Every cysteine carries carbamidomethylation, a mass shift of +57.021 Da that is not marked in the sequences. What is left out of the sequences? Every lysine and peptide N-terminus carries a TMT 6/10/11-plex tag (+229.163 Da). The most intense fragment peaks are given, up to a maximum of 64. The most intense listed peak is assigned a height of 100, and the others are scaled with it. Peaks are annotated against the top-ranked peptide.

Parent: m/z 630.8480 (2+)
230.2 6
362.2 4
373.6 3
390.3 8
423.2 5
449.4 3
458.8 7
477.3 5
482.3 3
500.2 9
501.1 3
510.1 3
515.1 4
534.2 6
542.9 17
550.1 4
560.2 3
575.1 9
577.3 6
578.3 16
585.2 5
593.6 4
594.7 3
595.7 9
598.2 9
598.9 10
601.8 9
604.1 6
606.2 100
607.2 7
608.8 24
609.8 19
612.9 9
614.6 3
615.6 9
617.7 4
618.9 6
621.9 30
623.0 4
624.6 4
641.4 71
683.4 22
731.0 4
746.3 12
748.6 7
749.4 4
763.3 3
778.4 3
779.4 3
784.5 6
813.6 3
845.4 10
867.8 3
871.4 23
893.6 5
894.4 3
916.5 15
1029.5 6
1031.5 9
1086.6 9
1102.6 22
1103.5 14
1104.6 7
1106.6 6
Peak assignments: 683.4: y7; 784.5: y8 +T; 871.4: y9 +S; 390.3: b1 +C; 477.3: b2 +S; 578.3: b3 +T; 746.3: b5 +PA; 845.4: b6 +V; 916.5: b7 +A; 1029.5: b8 +L; 1086.6: b9 +G; 560.2: b3-H2O; 362.2: a1; 621.9: p-H2O(2+)
Ranking: {"CSTPAVALGR": "near certain"}
Modified residues: only the fixed ones; Formula: C50[13C]4H94N15[15N]O16S; Calculated mass: 1259.6859 Da; Precursor error: -3.5 ppm; Matched intensity: 25%; Termini: one end was not made by the enzyme

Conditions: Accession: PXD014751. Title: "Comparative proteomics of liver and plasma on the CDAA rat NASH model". Sample origin: Rattus norvegicus. Sample conditions: strain: Han Wistar (RjHan:WI); time: 12 weeks on diet; diet: CDAA and CSAA animals mixed in one TMT plex. enzyme=trypsin. How were the spectra acquired? On Orbitrap Fusion Lumos, using CID. Expect fragment mass errors of up to 0.5 m/z.